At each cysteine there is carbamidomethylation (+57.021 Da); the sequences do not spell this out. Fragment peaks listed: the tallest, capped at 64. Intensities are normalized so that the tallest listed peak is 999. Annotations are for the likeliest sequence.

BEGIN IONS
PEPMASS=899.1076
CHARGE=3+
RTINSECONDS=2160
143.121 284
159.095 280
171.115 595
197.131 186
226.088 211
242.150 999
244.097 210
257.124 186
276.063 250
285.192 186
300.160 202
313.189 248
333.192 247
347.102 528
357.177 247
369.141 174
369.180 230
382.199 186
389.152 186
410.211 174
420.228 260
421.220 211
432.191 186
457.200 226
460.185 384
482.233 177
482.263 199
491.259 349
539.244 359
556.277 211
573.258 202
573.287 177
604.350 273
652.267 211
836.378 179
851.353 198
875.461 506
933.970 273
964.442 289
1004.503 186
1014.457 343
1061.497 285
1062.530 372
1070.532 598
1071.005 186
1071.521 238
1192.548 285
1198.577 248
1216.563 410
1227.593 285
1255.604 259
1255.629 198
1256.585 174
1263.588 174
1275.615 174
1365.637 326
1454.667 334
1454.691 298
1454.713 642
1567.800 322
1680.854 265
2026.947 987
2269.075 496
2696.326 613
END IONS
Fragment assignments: 333.19 y2, 420.23 y3, 491.26 y4, 604.35 y5, 875.46 y8, 1004.50 y9, 1198.58 y11, 1255.60 y12, 1454.71 y14, 1567.80 y15, 1680.85 y16, 933.97 y18++, 2026.95 y19, 1070.53 y20++, 2269.08 y21, 1227.59 y23++, 171.12 b2, 242.15 b3, 313.19 b4, 556.28 b6, 1365.64 y13-H2O, 410.21 b5-NH3, 539.24 b6-NH3, 285.19 a4, 257.12 int AAN, 276.06 int CD, 347.10 int CDA, 357.18 int NEL, 389.15 int LCD, 460.19 int LCDA
Likeliest peptide: VAAANELCDALIAQGHGEAAEIASWK, probability 99%
PTMs: only the fixed ones | Molecular formula: C116H183N33O39S | Matched intensity: 57% | Observed mass: 2694.301 Da

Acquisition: The material is from Taenia hydatigena. The study compares the proteomes of two parts of the larval cyst (Cysticercus tenuicollis) of the canine tapeworm Taenia hydatigena: the scolex (CS) and the cyst without the scolex (CWS). The cysts were collected from the mesentery of slaughtered sheep and profiled by label-free LC-MS/MS, with selected proteins validated by Western blotting. The protein sample was treated with trypsin for digestion. Which instrument? TripleTOF 5600.